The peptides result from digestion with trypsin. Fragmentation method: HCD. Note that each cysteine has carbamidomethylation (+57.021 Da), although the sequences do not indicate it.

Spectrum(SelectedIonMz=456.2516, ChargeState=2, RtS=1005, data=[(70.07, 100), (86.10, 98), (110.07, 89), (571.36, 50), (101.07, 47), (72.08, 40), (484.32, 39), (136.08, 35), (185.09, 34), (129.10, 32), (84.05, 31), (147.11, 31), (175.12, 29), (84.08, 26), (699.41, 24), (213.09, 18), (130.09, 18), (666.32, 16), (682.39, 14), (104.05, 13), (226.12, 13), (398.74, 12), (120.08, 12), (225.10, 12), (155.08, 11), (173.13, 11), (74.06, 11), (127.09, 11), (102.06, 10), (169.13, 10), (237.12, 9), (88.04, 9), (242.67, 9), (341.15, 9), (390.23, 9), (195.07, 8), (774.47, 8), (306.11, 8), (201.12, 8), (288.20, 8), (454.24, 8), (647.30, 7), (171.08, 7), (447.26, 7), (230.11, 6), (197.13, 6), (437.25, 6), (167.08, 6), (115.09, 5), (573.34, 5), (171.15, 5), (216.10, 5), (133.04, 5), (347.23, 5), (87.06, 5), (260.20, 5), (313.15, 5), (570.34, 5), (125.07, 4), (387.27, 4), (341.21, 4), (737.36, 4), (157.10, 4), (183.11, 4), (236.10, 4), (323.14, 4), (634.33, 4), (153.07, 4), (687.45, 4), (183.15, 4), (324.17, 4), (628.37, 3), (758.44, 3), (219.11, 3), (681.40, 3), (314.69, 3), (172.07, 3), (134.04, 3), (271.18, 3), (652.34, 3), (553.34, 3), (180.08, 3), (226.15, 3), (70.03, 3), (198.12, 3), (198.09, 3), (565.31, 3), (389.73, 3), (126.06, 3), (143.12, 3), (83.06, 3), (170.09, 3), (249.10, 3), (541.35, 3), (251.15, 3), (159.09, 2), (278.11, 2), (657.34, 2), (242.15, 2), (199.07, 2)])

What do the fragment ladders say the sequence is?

For precursor m/z 456.2516 and charge 2+: neutral mass 910.489 Da.

y ions in order from the C-terminus, measured from water plus a proton (19.018):
y1 175.12: +156.10 = R
y2 288.20: +113.08 = L/I
y3 387.27: +99.07 = V
y4 484.32: +97.05 = P
y5 571.36: +87.04 = S
y6 699.41: +128.05 = Q
Taking the last y ion from MH+ leaves 212.09 = a mass that would fit D + P

b series, read from the N-terminus, beginning at a proton (1.007):
b2 213.09: +212.08 = a mass that would fit D + P
b3 341.15: +128.06 = Q

Combined: <gap 212.08>QSPVLR. These steps give only the mass of each gap. L is written for L/I.

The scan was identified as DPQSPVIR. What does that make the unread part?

The gap of 212.08 is DP, calculated 212.080.
Its calculated mass is 910.487 Da, and the precursor gives 910.489.

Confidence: 99%
Fragment ions: 175.12 [y1], 288.20 [y2], 387.27 [y3], 484.32 [y4], 242.67 [y4++], 571.36 [y5], 699.41 [y6], 398.74 [y7++], 213.09 [b2], 341.15 [b3], 271.18 [y2-NH3], 553.34 [y5-H2O], 681.40 [y6-H2O], 682.39 [y6-NH3], 341.21 [y6-H2O++], 389.73 [y7-H2O++], 390.23 [y7-NH3++], 195.07 [b2-H2O], 323.14 [b3-H2O], 88.04 [a1], 185.09 [a2], 313.15 [a3], 169.13 [internal-PV-CO], 197.13 [internal-PV], 198.09 [internal-QS-H2O], 198.12 [internal-PQ-CO], 216.10 [internal-QS], 226.12 [internal-PQ], 70.07 [immonium P], 72.08 [immonium V], 84.05 [immonium Q-NH3], 86.10 [immonium L/I], 101.07 [immonium Q]